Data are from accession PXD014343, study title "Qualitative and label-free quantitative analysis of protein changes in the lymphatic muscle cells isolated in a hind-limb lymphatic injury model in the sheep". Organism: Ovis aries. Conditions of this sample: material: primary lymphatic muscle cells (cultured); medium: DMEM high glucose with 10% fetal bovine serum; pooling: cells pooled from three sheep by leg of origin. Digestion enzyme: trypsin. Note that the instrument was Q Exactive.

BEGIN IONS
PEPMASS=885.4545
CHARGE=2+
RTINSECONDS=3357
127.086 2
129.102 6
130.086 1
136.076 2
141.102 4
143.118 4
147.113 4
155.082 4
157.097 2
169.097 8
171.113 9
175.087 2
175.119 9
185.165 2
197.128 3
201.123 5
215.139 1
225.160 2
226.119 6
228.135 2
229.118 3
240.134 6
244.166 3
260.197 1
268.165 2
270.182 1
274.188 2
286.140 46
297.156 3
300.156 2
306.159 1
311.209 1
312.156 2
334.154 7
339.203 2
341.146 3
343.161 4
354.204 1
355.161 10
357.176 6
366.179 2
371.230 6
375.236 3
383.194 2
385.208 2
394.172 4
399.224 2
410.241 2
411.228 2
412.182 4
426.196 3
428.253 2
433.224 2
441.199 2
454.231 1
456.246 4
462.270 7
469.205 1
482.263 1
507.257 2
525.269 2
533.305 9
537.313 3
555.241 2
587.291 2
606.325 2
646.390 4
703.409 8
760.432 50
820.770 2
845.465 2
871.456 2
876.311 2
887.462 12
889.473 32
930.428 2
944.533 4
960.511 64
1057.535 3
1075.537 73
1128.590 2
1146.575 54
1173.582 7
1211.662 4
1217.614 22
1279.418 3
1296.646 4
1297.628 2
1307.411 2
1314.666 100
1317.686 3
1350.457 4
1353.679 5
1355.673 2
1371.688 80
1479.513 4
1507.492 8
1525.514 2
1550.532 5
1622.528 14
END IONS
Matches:
#1 VADLGPAADAEGGLASTVR (prob. 99%)
Elemental formula: C74H124N22O28 | Error: -0.6 ppm | Bond coverage: 17 of 18 | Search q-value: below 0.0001 | Observed mass: 1768.894 Da | Order taken from the database: V1-A2
Labelled peaks: 127.09 = GP-CO internal, 141.10 = PA-CO internal, 143.12 = a2, 155.08 = GP internal, 169.10 = PA internal, 171.11 = b2, 175.12 = y1, 201.12 = TV internal, 226.12 = GPA internal, 228.14 = GGL internal, 229.12 = DL internal, 240.13 = PAA internal, 268.17 = LGP internal, 274.19 = y2, 286.14 = b3, 297.16 = GPAA internal, 300.16 = ADL internal, 339.20 = LGPA internal, 355.16 = PAAD internal, 357.18 = ADLG internal, 371.23 = a4, 375.24 = y3, 383.19 = DLGP internal, 399.22 = b4, 426.20 = PAADA internal, 428.25 = a5, 456.25 = b5, 462.27 = y4, 533.31 = y5, 555.24 = PAADAE internal, 606.33 = b7-H2O, 646.39 = y6, 703.41 = y7, 760.43 = y8, 871.46 = y9-H2O, 889.47 = y9, 960.51 = y10, 1057.54 = y11-H2O, 1075.54 = y11, 1146.58 = y12, 1217.61 = y13, 1296.65 = y14-H2O, 1297.63 = y14-NH3, 1314.67 = y14, 1353.68 = y15-H2O, 1371.69 = y15